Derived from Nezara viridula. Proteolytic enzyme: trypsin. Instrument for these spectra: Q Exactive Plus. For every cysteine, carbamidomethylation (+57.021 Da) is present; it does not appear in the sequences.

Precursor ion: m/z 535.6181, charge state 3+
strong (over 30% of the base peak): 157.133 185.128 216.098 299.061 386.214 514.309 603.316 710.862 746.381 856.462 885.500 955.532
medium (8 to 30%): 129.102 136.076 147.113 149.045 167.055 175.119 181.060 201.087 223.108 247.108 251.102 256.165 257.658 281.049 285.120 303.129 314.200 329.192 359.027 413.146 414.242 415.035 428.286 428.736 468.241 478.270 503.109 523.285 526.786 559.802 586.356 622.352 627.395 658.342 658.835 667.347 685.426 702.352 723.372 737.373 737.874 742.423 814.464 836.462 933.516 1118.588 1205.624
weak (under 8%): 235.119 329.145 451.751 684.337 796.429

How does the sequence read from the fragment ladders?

Precursor at m/z 535.6181 and 3+, hence neutral mass 1603.832 Da.

Series: y; read from: C-terminus; start: water plus a proton (19.018):
y1 175.119: +156.101 = R
y3 329.192: +154.073 = possibly G + P (order not shown)
y4 386.214: +57.022 = G
y5 514.309: +128.095 = K
y6 627.395: +113.086 = L/I
y7 742.423: +115.028 = D
y8 856.462: +114.039 = N
y9 955.532: +99.070 = V
y10 1118.588: +163.056 = Y
y11 1205.624: +87.036 = S
Gap from the last y ion to MH+: 399.22 = residues left unassigned

What the steps support is {399.22}SYVNDLKG{154.073}R; they leave the rest open. Any L could be I.

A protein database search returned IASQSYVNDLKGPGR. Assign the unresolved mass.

IASQ weighs 399.212, for the gap of 399.22.
PG weighs 154.074, for the gap of 154.073.
Whole peptide: calculated 1603.832 Da, measured 1603.832.

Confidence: secure
Ion assignments:
136.076 → Y immonium
157.133 → a2
175.119 → y1
185.128 → b2
216.098 → internal SQ
223.108 → internal SY-CO
251.102 → internal SY
257.658 → y5^2+
285.120 → internal SQS-H2O
303.129 → internal SQS
314.200 → y6^2+
329.145 → internal VND
329.192 → y3
386.214 → y4
428.736 → y8^2+
478.270 → y9^2+
514.309 → y5
559.802 → y10^2+
603.316 → y11^2+
627.395 → y6
658.342 → y12-H2O^2+
658.835 → y12-NH3^2+
667.347 → y12^2+
702.352 → y13-NH3^2+
710.862 → y13^2+
737.373 → y14-H2O^2+
737.874 → y14-NH3^2+
742.423 → y7
746.381 → y14^2+
856.462 → y8
955.532 → y9
1118.588 → y10
1205.624 → y11